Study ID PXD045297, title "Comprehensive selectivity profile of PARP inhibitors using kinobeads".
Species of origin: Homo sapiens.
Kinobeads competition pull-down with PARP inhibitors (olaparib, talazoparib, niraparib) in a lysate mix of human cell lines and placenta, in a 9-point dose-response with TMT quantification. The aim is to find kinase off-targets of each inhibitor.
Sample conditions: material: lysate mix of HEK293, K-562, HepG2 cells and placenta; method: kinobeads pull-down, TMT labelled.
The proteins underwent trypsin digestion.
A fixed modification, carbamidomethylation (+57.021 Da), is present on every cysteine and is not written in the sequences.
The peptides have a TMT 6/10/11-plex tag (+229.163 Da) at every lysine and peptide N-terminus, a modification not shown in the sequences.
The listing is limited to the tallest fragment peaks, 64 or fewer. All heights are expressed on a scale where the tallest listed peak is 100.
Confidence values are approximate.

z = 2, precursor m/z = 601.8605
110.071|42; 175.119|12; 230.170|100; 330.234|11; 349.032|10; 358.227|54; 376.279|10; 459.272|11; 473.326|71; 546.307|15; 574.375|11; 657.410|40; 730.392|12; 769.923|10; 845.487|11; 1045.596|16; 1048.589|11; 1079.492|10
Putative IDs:
- QTSPSPK	0.99
Molecular formula: C47[13C]8H93N11[15N]2O16
Theoretical neutral mass: 1201.7072 Da
Precursor error: -0.7 ppm
Intensity explained: 73%
Bonds covered: 5 of 6
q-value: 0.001
Order not shown by the fragments: P4-S5
Annotated peaks:
cleaved tag	230.17
y2	473.33
b1	358.23
y4	657.41
b3	546.31
b5	730.39
b2	459.27
y6	845.49
a1	330.23
y1	376.28